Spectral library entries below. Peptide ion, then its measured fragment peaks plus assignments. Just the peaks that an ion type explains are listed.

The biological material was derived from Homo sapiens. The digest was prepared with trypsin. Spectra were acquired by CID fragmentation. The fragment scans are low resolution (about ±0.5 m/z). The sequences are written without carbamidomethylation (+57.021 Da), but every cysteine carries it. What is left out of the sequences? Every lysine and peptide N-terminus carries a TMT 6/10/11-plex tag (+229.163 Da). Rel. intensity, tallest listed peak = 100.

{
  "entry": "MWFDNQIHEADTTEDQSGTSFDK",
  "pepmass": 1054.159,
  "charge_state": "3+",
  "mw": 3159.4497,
  "masses": [809.16, 1032.19, 999.29, 716.01, 1164.51, 970.47, 883.33, 1165.54, 376.18, 651.46, 1096.34, 725.27, 923.37, 1213.48, 1098.46, 1544.71, 751.56, 974.75, 1081.45, 638.34, 1659.80, 826.37, 1342.62, 1099.47, 884.29, 971.64, 1176.70, 1082.47, 1545.78],
  "heights": [100, 55, 38, 37, 37, 33, 32, 31, 29, 26, 23, 20, 19, 19, 19, 19, 19, 19, 18, 18, 17, 16, 15, 15, 14, 14, 14, 14, 12],
  "ann": ["b11++ or b4+", "b15++", "y16++", "b9++", "b7+", "y7+", "y6+", "b7+ iso1", "y1+", "b8++", "b16++", "y4+", "b5+", "y9+", "y8+", "y12+", "b10++", "b14++", "y8-NH3+", "y3+", "y13+", "y5+", "y10+", "y8+ iso1", "y6+ iso1", "y7+ iso1", "y19++", "y8-NH3+ iso1", "y12+ iso1"]
}
Reliability: 99%